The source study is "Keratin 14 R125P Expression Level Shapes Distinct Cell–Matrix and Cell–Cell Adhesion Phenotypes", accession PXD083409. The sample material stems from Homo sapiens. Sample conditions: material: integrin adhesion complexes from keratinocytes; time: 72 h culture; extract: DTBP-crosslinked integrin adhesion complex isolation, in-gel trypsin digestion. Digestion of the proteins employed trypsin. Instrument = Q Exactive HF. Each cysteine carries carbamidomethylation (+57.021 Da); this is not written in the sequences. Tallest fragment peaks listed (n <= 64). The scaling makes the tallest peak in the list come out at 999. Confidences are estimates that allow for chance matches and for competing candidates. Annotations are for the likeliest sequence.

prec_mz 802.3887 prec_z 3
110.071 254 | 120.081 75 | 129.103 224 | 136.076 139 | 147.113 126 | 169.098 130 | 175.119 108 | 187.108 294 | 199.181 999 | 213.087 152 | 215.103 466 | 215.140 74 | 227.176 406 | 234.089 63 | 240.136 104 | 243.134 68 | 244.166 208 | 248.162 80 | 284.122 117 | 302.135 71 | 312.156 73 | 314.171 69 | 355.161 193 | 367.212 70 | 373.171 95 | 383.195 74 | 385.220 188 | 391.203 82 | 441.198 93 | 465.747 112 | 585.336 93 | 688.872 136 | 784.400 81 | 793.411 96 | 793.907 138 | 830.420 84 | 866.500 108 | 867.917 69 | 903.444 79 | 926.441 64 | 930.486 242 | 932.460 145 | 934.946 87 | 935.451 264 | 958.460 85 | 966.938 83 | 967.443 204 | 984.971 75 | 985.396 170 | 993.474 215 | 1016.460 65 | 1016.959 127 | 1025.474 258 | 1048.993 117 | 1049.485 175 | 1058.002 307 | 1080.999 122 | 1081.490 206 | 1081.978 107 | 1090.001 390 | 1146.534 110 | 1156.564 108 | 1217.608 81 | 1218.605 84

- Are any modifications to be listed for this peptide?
  Yes, the peptide bears oxidation on M13.

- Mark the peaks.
  y1 147.113 | y2 248.162 | y3 385.220 | y5 585.336 | y7 830.420 | y15^2+ 867.917 | y18^2+ 1025.474 | y19^2+ 1090.001 | y20^2+ 1146.534 | b2 227.176 | y1-H2O 129.103 | y3-H2O 367.212 | y18-CH4SO^2+ 993.474 | y18-H2O^2+ 1016.460 | y18-NH3^2+ 1016.959 | y19-NH3^2+ 1081.490 | a2 199.181 | immonium H 110.071

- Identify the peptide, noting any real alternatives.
  LLEGEESRLESGM(+15.99)QNMSIHTK
Confidence: probable

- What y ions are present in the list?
  y1, y2, y3, y5, y7, y15, y18, y19 and y20.